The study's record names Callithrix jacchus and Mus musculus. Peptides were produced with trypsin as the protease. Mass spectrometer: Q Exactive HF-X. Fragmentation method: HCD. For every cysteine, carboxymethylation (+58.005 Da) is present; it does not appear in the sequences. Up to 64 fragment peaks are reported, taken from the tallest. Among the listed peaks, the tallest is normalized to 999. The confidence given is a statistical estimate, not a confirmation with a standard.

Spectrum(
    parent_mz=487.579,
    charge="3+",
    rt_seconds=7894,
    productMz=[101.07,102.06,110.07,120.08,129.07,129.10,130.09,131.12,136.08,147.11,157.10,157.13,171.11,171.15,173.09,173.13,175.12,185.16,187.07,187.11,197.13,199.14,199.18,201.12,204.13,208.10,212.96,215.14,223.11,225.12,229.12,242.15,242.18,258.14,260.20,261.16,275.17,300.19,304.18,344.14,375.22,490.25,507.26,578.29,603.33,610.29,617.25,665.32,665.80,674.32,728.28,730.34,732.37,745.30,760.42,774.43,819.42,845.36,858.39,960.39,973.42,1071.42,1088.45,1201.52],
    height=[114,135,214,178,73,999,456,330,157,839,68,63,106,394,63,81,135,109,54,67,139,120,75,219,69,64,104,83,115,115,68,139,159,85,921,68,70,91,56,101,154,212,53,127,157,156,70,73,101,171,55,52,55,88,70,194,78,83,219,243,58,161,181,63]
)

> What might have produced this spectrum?
LQDRDTEIDDLK
Est. probability: 99%
Alternative assignments: nothing close

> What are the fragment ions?
y1-H2O 129.10; y2 260.20; y1 147.11; y1-NH3 130.09; b7 858.39; y4 490.25; y11 2+ 674.32; y2-H2O 242.18; y5 603.33; y10 2+ 610.29; y3 375.22; b2 242.15; imm E 102.06; b2-NH3 225.12; imm Q 101.07; int(IDD) 344.14; y11-NH3 2+ 665.80; y11-H2O 2+ 665.32; y6 732.37

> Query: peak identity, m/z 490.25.
That's y4 at m/z 490.25, in other words the last 4 residues (DDLK), charge 1+.